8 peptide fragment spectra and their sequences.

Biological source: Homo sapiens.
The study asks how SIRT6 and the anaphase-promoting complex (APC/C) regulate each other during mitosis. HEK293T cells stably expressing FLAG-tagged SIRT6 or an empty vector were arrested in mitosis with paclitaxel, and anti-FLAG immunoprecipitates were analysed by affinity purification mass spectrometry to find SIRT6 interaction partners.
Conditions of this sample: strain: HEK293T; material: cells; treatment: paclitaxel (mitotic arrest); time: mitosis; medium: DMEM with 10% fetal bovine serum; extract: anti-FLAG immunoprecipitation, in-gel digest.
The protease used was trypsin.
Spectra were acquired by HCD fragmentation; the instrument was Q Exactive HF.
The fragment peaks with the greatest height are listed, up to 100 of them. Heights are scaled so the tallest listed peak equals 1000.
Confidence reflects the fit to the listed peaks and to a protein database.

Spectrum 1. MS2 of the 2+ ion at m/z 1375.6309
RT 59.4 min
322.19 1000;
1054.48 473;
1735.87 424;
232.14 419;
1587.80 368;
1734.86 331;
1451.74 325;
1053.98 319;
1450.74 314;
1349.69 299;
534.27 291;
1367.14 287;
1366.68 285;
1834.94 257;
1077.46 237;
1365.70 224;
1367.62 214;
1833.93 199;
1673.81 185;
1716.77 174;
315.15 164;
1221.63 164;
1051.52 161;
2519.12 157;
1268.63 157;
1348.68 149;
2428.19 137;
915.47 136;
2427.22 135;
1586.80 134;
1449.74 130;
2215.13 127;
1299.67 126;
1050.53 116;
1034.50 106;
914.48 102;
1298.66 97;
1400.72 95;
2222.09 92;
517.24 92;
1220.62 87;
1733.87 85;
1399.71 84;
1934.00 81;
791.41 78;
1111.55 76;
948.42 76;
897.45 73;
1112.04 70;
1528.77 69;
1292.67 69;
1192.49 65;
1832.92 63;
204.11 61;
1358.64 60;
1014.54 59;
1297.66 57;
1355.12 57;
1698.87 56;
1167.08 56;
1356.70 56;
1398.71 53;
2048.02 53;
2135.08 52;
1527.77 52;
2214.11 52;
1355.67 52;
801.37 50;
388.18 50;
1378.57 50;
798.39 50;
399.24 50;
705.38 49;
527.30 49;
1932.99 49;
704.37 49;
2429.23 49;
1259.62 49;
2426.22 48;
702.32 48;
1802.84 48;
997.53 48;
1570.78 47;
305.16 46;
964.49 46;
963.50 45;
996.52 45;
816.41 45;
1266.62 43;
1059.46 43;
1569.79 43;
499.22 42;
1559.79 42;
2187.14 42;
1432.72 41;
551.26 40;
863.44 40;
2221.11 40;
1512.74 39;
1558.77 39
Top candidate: VGWSVDFSRPQLGEDEFSYGFDGR
Estimated probability: 90%
Modified residues: none; Elemental formula: C124H172N32O40; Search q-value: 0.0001; Species: Homo sapiens; Order not fixed by the main ion series: V1-D6, F7-R9, P10-Q11, G13-E14, F17-Y19, G20-D22, G23-R24
Ion assignments: 232.14 is y2; 551.26 is y5; 948.42 is y8; 1034.50 is b9; 1053.98 is y18^2; 1054.48 is y18^2 M+1; 1059.46 is y9-H2O; 1077.46 is y9; 1192.49 is y10; 1259.62 is b11; 1355.67 is b12-NH3; 1367.14 is prec-NH3^2; 1378.57 is y12; 1558.77 is b14; 1559.79 is b14 M+1; 1673.81 is b15; 1716.77 is y15; 1802.84 is b16; 2519.12 is b22

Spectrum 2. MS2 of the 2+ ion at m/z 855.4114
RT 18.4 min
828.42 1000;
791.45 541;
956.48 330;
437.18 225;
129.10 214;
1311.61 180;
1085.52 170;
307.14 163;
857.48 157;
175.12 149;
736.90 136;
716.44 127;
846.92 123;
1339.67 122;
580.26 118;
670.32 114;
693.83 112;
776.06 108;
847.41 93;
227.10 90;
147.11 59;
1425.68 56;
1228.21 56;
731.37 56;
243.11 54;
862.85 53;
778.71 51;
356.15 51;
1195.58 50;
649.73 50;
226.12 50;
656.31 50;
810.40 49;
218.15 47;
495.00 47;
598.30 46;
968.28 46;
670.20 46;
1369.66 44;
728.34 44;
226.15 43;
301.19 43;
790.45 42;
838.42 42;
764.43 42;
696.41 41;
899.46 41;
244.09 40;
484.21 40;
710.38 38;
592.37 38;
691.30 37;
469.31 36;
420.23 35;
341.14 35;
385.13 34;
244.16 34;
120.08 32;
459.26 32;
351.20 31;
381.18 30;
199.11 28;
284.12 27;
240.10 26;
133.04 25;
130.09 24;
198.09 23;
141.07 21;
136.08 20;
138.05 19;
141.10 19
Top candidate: GVGAGGPEEGAPPATSAER
Estimated probability: 90%
Modified residues: none; Elemental formula: C70H112N22O28; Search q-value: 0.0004; Species: Homo sapiens; Order not fixed by the main ion series: G1-A4, P7-E8, P13-E18
Ion assignments: 129.10 is a2; 175.12 is y1; 226.12 is int(GAP); 243.11 is int(GAGG); 284.12 is int(GPE); 341.14 is int(GGPE); 356.15 is int(PEE); 381.18 is b6-H2O; 484.21 is int(PEEGA); 656.31 is y13^2; 731.37 is y7; 828.42 is y8; 899.46 is y9; 956.48 is y10; 1085.52 is y11; 1311.61 is y13; 1425.68 is y15

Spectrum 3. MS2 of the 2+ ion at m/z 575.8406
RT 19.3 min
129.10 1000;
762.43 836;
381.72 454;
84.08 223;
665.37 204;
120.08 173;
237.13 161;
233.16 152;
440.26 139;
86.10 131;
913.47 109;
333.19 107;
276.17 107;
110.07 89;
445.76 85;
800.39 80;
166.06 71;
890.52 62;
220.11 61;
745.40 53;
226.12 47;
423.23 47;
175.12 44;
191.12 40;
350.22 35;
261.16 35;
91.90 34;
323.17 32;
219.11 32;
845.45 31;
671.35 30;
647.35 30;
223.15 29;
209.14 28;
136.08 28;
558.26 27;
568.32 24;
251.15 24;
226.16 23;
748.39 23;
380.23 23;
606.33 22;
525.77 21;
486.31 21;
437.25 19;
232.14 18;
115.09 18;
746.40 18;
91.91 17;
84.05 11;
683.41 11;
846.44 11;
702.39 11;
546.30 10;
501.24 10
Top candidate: LFKPPQPPAR
Estimated probability: 99%
Modified residues: none; Elemental formula: C55H87N15O12; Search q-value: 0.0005; Species: Homo sapiens; Order not fixed by the main ion series: L1-F2, P7-A9
Ion assignments: 84.05 is Imm-Q-NH3; 84.08 is Imm-K-NH3; 86.10 is Imm-L/I; 120.08 is Imm-F; 175.12 is y1; 226.12 is int(PQ); 226.16 is int(KP); 233.16 is a2; 261.16 is b2; 276.17 is int(FK); 323.17 is int(PPQ); 333.19 is y6^2; 381.72 is y7^2; 423.23 is y4-NH3; 437.25 is y8-NH3^2; 440.26 is y4; 445.76 is y8^2; 486.31 is b4; 568.32 is y5; 665.37 is y6; 745.40 is y7-NH3; 762.43 is y7; 890.52 is y8

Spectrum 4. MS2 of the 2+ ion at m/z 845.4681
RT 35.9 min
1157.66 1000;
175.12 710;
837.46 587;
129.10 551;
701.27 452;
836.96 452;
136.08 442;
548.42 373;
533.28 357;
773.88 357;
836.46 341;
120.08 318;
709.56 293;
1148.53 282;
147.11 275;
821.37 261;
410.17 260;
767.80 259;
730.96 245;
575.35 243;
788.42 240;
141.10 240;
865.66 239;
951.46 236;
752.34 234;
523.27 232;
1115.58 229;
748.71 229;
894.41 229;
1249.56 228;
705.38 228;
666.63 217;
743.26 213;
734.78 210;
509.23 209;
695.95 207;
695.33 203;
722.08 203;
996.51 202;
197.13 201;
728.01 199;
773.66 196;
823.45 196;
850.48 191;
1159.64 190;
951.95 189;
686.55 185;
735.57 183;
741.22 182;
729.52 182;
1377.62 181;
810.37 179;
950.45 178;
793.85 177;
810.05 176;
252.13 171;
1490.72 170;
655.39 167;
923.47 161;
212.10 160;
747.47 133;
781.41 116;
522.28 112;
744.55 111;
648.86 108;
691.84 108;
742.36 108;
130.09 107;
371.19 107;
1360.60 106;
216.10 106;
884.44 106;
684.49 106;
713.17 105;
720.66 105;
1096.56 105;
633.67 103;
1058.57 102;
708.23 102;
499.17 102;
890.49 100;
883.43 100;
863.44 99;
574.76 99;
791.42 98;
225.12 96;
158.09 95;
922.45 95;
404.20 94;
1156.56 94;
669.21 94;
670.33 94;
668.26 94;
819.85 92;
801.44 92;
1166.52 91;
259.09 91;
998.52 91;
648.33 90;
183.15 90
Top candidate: AASFRPGLVSETLSVR
Estimated probability: 90%
Modified residues: none; Elemental formula: C74H124N22O23; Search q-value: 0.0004; Species: Homo sapiens; Order not fixed by the main ion series: A1-R5, P6-L8, S10-E11, T12-V15
Ion assignments: 120.08 is Imm-F; 158.09 is y1-NH3; 175.12 is y1; 212.10 is b3-H2O; 533.28 is b5; 575.35 is y5; 648.86 is y12-NH3^2; 670.33 is b7-NH3; 791.42 is y7; 801.44 is y15-NH3^2; 836.46 is prec-H2O^2; 836.96 is prec-NH3^2; 837.46 is prec-NH3^2 M+1; 890.49 is y8; 1115.58 is b11; 1157.66 is y11

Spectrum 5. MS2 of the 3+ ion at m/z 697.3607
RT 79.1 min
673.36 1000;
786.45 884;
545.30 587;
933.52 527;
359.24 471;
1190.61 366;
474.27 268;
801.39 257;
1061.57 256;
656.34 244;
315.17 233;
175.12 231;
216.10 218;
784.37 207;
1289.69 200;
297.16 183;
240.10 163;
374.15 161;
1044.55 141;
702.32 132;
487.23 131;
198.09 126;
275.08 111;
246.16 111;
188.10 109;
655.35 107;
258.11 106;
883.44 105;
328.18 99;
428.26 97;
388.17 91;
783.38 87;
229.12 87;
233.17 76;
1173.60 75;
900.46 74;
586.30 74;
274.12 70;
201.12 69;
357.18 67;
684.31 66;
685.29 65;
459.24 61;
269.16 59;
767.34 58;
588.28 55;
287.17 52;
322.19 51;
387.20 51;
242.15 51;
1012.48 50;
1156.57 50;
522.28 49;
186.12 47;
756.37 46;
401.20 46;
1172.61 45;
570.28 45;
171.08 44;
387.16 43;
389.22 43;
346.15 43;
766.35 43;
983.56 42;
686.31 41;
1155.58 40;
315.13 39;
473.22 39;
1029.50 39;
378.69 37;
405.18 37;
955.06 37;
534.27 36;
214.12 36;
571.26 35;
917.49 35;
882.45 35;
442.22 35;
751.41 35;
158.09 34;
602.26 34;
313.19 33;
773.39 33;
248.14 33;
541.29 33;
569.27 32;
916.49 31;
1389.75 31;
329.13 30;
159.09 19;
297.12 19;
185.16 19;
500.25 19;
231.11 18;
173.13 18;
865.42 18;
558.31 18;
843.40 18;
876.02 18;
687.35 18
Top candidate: NTVLC(cam)NVVEQFLQADLAR
Estimated probability: 99%
Modified residues: carbamidomethylation on C5; Elemental formula: C90H148N26O29S; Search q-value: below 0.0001; Species: Homo sapiens; Order not fixed by the main ion series: N1-T2, L4-C5
Ion assignments: 158.09 is y1-NH3; 173.13 is int(TV-CO); 175.12 is y1; 186.12 is int(NV-CO); 188.10 is a2; 198.09 is b2-H2O; 201.12 is int(TV); 214.12 is int(NV); 216.10 is b2; 240.10 is int(EQ-H2O); 242.15 is int(LQ); 246.16 is y2; 258.11 is int(EQ); 274.12 is int(LC(cam)); 275.08 is int(C(cam)N); 287.17 is a3; 297.16 is b3-H2O; 313.19 is int(NVV); 315.13 is int(QAD); 315.17 is b3; 328.18 is y6-H2O^2; 357.18 is int(VEQ); 359.24 is y3; 374.15 is int(C(cam)NV); 387.16 is int(EQF-H2O); 388.17 is int(LC(cam)N); 389.22 is int(QFL); 405.18 is int(EQF); 473.22 is int(C(cam)NVV); 474.27 is y4; 487.23 is int(VLC(cam)N); 522.28 is y9-H2O^2; 545.30 is y5; 588.28 is b5; 655.35 is y6-H2O; 656.34 is y6-NH3; 673.36 is y6; 684.31 is b6-H2O; 685.29 is b6-NH3; 702.32 is b6; 773.39 is a7; 783.38 is b7-H2O; 784.37 is b7-NH3; 786.45 is y7; 801.39 is b7; 882.45 is b8-H2O; 883.44 is b8-NH3; 900.46 is b8; 916.49 is y8-NH3; 917.49 is y8-NH3 M+1; 933.52 is y8; 1012.48 is b9-NH3; 1029.50 is b9; 1044.55 is y9-NH3; 1061.57 is y9; 1172.61 is y10-H2O; 1173.60 is y10-NH3; 1190.61 is y10; 1289.69 is y11

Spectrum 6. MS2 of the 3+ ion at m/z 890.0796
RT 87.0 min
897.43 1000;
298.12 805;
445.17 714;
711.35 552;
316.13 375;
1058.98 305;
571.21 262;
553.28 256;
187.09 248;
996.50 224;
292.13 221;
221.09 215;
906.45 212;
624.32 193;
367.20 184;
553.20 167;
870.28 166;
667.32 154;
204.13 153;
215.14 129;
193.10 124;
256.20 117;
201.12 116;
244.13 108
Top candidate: (ac)-SWESGAGPGLGSQGMDLVWSAWYGK
Estimated probability: 90%
Modified residues: acetylation on the N-terminus; Elemental formula: C121H170N30O37S; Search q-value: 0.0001; Species: Homo sapiens; Order not fixed by the main ion series: S1-W2, S4-L17, S20-A21, G24-K25
Ion assignments: 193.10 is int(YG-CO); 204.13 is y2; 221.09 is int(YG); 298.12 is b2-H2O; 316.13 is b2; 367.20 is y3; 445.17 is b3; 553.28 is y4; 571.21 is b5-H2O; 711.35 is y6; 897.43 is y7; 996.50 is y8

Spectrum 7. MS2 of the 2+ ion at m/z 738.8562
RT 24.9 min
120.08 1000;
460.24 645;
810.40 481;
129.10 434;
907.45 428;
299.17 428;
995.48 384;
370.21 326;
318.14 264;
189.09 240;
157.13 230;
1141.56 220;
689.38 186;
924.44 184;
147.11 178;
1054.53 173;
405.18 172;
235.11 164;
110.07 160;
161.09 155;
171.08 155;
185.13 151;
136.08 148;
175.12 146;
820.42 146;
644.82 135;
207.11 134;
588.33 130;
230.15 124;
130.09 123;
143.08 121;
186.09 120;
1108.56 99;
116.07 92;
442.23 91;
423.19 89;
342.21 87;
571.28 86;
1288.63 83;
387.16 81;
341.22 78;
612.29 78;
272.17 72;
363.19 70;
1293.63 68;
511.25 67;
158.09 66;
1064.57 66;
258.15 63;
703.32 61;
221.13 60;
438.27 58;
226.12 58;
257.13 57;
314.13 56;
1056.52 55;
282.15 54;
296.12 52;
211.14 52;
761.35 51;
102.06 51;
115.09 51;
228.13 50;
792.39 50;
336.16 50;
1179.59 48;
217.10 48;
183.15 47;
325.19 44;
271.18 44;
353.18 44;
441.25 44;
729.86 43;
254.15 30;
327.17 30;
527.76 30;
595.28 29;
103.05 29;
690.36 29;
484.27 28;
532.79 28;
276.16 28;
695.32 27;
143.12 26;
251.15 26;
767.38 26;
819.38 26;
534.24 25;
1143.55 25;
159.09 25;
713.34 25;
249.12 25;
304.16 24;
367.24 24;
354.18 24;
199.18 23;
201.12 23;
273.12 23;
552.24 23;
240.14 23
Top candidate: STFSFSMTKPSEK
Estimated probability: 99%
Modified residues: none; Elemental formula: C65H101N15O22S; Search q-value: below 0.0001; Species: Homo sapiens; Order not fixed by the main ion series: S1-T2
Ion assignments: 102.06 is Imm-E; 120.08 is Imm-F; 129.10 is y1-H2O; 130.09 is y1-NH3; 147.11 is y1; 161.09 is a2; 171.08 is b2-H2O; 189.09 is b2; 207.11 is int(FS-CO); 217.10 is int(FS-H2O); 221.13 is int(TF-CO); 230.15 is int(TK); 235.11 is int(FS); 249.12 is int(TF); 258.15 is y2-H2O; 276.16 is y2; 296.12 is int(PSE-H2O); 314.13 is int(PSE); 318.14 is b3-H2O; 336.16 is b3; 363.19 is y3; 405.18 is b4-H2O; 423.19 is b4; 442.23 is y4-H2O; 460.24 is y4; 527.76 is y9^2; 552.24 is b5-H2O; 571.28 is y10^2; 588.33 is y5; 644.82 is y11^2; 689.38 is y6; 729.86 is prec-H2O^2; 820.42 is y7; 907.45 is y8; 1054.53 is y9; 1141.56 is y10; 1288.63 is y11

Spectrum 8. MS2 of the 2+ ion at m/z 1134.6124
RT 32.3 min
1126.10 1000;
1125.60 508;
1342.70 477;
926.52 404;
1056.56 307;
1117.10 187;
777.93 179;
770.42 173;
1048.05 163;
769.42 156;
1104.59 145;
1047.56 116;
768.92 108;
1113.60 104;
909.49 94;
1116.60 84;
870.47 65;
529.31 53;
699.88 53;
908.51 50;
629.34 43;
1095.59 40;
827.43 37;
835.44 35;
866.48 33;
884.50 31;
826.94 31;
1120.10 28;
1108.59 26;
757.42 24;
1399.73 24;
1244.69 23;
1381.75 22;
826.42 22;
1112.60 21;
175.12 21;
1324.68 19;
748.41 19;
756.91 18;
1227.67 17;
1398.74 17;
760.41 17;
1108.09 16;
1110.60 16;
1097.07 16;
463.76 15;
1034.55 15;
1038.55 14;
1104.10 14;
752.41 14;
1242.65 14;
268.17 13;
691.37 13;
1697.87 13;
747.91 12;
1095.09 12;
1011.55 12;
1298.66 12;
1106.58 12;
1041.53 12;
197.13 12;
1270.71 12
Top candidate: LTALAEDRPLFDGPSRPSVAR
Estimated probability: 90%
Modified residues: none; Elemental formula: C99H162N30O31; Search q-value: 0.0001; Species: Homo sapiens; Order not fixed by the main ion series: L1-E6, P9-F11, G13-R16, P17-A20
Ion assignments: 175.12 is y1; 197.13 is b2-H2O; 268.17 is b3-H2O; 529.31 is y5; 699.88 is y13^2; 768.92 is y14-H2O^2; 769.42 is y14-NH3^2; 777.93 is y14^2; 826.94 is y15-NH3^2; 835.44 is y15^2; 870.47 is b8; 908.51 is y9-H2O; 909.49 is y9-NH3; 926.52 is y9; 1038.55 is b20-H2O^2; 1041.53 is y10; 1047.56 is b20^2; 1048.05 is b20^2 M+1; 1125.60 is prec-H2O^2; 1126.10 is prec-NH3^2; 1227.67 is b11; 1324.68 is b12-H2O; 1342.70 is b12; 1398.74 is y13; 1399.73 is y13 M+1